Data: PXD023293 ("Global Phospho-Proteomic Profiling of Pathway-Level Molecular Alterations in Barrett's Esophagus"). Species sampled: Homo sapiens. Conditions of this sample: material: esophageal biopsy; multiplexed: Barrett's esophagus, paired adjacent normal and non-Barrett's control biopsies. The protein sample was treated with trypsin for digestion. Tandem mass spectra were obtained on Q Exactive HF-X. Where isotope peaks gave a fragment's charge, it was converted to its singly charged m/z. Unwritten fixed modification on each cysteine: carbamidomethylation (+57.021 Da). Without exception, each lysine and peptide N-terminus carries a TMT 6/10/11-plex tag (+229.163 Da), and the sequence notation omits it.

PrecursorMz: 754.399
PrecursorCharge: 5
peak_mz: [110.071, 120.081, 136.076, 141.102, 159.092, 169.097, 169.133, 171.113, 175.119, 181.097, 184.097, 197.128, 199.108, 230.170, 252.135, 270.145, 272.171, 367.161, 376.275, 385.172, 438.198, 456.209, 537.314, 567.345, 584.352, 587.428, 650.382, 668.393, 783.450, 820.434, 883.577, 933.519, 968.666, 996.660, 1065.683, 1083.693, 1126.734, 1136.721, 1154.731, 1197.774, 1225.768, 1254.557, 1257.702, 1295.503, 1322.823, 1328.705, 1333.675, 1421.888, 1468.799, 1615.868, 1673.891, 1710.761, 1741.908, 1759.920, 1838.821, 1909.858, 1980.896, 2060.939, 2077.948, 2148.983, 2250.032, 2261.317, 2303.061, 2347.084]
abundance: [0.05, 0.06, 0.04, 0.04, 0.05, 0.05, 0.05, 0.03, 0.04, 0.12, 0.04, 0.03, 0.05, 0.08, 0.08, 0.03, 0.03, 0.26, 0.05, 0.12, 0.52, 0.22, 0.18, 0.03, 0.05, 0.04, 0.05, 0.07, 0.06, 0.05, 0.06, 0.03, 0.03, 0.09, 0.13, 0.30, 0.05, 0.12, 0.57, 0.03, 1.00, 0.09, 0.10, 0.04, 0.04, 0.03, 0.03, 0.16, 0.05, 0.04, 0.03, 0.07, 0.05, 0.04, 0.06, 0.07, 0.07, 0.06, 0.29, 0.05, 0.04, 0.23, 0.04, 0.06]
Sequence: KPAAGLSAAPVPTAPAAGAPLMDFGNDFVPPAPR + a calcium ion in place of two protons (+37.947 Da) (site open) 90%
Protein: Reticulon-4 (RTN4, Q9NQC3); Position in protein: 58-91; Protein's organism: Homo sapiens; Observed mass: 3766.959 Da
Marked peaks:
* 120.081 = immonium F
* 141.102 = internal PA-CO
* 169.097 = internal PA
* 169.133 = internal PV-CO
* 171.113 = internal GL
* 175.119 = y1
* 181.097 = internal PT-H2O
* 197.128 = internal PV
* 199.108 = internal PT
* 230.170 = intact tag
* 252.135 = internal PTA-H2O
* 270.145 = internal PTA
* 272.171 = y2
* 537.314 = y5
* 587.428 = b1
* 783.450 = y7
* 883.577 = b5
* 968.666 = a6
* 996.660 = b6
* 1065.683 = b7-H2O
* 1083.693 = b7
* 1126.734 = a8
* 1136.721 = b8-H2O
* 1154.731 = b8
* 1197.774 = a9
* 1225.768 = b9
* 1254.557 = y11
* 1257.702 = b23^2+
* 1322.823 = b10
* 1421.888 = b11
* 1710.761 = y15
* 1838.821 = y17
* 1909.858 = y18
* 1980.896 = y19
* 2077.948 = y20
* 2148.983 = y21
* 2250.032 = y22
* 2347.084 = y23